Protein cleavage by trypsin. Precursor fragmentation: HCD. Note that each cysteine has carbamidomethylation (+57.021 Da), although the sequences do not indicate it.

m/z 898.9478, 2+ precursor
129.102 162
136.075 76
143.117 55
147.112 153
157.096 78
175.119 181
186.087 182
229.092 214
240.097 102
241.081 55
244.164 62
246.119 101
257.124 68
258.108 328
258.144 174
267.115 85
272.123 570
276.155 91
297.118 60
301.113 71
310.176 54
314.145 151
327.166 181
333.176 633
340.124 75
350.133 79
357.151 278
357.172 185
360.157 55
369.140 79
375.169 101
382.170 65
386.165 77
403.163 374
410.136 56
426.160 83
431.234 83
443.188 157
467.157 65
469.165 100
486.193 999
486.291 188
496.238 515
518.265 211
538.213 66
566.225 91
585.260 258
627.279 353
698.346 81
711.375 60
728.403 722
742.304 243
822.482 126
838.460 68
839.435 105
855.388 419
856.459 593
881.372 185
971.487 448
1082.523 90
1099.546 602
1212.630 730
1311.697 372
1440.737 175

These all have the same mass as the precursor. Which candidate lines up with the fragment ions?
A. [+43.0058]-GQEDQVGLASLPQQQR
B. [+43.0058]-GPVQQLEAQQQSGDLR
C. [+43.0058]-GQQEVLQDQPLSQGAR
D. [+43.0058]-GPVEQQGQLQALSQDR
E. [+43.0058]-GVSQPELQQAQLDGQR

The peptide is [+43.0058]-GQQEVLQDQPLSQGAR (C). The number of matched b and y ions is 4 for A, 1 for B, 15 for C, 1 for D and 1 for E.

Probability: 0.99
Peak annotations:
175.119	y1
186.087	int. QG
229.092	b2
240.097	int. QE-H2O
257.124	int. QQ
258.108	int. QE
340.124	b3-NH3
357.151	b3
357.172	int. QEV
386.165	int. QQE
431.234	y4
469.165	b4-NH3
486.193	b4
518.265	y5
585.260	b5
698.346	b6
711.375	y7-NH3
728.403	y7
839.435	y8-NH3
856.459	y8
971.487	y9
1082.523	y10-NH3
1099.546	y10
1212.630	y11
1311.697	y12
1440.737	y13